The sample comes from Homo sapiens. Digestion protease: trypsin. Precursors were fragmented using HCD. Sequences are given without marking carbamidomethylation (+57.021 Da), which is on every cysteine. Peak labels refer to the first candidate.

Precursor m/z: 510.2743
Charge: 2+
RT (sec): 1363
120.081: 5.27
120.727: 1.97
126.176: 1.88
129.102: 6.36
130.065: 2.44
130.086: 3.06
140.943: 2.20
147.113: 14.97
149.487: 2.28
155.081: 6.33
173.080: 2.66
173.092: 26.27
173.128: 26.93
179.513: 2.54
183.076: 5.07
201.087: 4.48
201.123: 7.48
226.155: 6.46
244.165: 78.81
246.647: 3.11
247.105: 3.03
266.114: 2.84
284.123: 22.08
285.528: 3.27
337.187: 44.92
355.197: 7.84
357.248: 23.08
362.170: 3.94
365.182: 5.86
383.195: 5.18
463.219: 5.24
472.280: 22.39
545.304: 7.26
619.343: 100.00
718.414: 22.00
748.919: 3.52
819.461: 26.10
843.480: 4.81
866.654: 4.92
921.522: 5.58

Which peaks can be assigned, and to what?
y1 +K at 147.113; y2 +P at 244.165; y3 +L at 357.248; y4 +D at 472.280; y5 +F at 619.343; y6 +V at 718.414; y7 +T at 819.461; b2 +EA at 201.087; y1-H2O at 129.102; y1-NH3 at 130.086; y2-H2O at 226.155; b2-H2O at 183.076; b3-H2O at 284.123; b4-H2O at 383.195; a2 at 173.092; internal TV-CO at 173.128; internal TV at 201.123; internal VFD at 362.170; internal TVFD at 463.219; imm. F at 120.081

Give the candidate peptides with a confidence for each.
EATVFDLPK
Conf.: confident

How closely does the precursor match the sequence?
The calculated m/z is 510.2740, so the error is +0.5 ppm.

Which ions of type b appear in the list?
b2.

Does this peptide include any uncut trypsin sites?
No site was missed.